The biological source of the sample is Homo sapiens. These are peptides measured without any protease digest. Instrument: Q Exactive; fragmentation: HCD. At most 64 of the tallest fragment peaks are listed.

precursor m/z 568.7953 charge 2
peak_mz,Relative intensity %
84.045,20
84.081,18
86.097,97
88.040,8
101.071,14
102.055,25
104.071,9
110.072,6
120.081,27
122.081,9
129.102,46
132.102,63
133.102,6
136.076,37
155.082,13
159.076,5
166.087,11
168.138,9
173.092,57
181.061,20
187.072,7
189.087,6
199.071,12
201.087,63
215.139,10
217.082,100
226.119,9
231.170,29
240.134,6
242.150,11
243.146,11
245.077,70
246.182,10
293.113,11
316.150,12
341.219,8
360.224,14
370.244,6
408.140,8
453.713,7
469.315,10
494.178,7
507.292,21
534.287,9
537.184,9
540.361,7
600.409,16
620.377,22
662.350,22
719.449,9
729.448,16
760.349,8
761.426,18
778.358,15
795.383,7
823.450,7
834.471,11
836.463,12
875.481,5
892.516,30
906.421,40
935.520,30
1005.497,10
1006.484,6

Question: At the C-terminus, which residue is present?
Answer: Leucine or isoleucine, i.e. L/I.

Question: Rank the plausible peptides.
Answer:
#1 DEYEKLQVL (prob. 0.99)

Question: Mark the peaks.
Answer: 84.05 = E-H2O immonium | 84.08 = K-NH3 immonium | 86.10 = L/I immonium | 88.04 = a1 | 101.07 = Q immonium | 102.06 = E immonium | 132.10 = y1 | 136.08 = Y immonium | 217.08 = a2 | 231.17 = y2 | 242.15 = int(LQ) | 245.08 = b2 | 293.11 = int(EY) | 341.22 = y3-H2O | 370.24 = int(KLQ) | 408.14 = b3 | 453.71 = b7 2+ | 469.32 = int(KLQV) | 537.18 = b4 | 600.41 = y5 | 729.45 = y6 | 760.35 = b6-H2O | 778.36 = b6 | 875.48 = y7-NH3 | 892.52 = y7 | 906.42 = b7 | 1005.50 = b8